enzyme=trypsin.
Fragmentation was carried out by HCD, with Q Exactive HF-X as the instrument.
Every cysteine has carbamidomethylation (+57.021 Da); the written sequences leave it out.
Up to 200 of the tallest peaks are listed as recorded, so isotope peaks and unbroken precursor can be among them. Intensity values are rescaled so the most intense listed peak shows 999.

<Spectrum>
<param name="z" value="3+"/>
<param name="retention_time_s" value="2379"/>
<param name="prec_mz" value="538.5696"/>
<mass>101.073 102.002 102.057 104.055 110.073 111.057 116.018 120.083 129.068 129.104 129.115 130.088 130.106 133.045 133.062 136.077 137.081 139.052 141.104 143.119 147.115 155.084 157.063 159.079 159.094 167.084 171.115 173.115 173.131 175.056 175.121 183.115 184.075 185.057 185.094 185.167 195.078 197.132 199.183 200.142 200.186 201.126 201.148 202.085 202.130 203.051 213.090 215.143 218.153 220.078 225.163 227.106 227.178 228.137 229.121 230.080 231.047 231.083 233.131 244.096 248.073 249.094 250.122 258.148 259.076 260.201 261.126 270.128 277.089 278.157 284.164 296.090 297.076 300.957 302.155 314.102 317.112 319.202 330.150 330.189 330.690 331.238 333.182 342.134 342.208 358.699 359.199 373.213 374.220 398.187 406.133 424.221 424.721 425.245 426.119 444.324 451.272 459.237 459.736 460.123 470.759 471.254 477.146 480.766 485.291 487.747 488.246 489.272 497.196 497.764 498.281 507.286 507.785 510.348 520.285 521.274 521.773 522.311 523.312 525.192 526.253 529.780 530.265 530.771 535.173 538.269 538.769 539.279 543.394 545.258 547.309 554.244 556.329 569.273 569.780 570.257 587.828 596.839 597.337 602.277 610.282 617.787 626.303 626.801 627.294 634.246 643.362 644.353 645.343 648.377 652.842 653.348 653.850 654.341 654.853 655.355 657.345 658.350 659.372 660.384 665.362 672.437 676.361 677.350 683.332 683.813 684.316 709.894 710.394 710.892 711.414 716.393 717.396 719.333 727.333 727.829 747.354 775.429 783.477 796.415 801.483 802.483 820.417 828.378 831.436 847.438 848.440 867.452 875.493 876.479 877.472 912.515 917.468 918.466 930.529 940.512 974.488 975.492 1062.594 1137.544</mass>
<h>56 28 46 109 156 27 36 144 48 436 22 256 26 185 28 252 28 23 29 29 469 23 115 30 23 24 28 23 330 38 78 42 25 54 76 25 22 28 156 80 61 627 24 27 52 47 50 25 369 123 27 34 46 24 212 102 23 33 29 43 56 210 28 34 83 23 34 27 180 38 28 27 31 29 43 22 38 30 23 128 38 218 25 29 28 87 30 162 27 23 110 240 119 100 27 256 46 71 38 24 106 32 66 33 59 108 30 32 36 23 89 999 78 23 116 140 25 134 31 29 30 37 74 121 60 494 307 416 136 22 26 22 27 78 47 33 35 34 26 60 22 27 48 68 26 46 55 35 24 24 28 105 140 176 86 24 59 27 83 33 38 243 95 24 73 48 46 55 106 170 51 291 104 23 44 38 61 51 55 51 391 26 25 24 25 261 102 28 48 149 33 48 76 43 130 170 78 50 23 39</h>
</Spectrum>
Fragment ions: 147.115 (y1), 129.104 (y1-18), 130.088 (y1-17), 136.077 (Imm-Y), 133.045 (a1), 373.213 (y3), 110.073 (Imm-H), 120.083 (Imm-F), 220.078 (a2), 520.285 (y4), 487.747 (y8^2+), 569.273 (y9^2+), 974.488 (y8), 917.468 (y7), 459.237 (y7^2+), 626.801 (y10^2+ iso1), 477.146 (b4), 657.345 (y5), 248.073 (b2), 975.492 (y8 iso1), 626.303 (y10^2+), 683.813 (y11^2+), 569.780 (y9^2+ iso1), 684.316 (y11^2+ iso1), 102.057 (Imm-E), 727.333 (y12^2+), 918.466 (y7 iso1), 1137.544 (y9), 727.829 (y12^2+ iso1), 317.112 (internal-SN(+0.98)N), 459.736 (y7^2+ iso1), 258.148 (y2-18), 488.246 (y8^2+ iso1), 137.081 (Imm-Y iso1), 658.350 (y5 iso1), 617.787 (y10-17^2+), 374.220 (y3 iso1), 130.106 (y1-18 iso1), 820.417 (y6), 460.123 (b4-17), 398.187 (internal-PYH), 545.258 (internal-PYHF)
Top hit: CSN(+0.98)NYGPYHFPEK - 65%; else CSNN(+0.98)YGPYHFPEK - 30%
The site of the modification is ambiguous.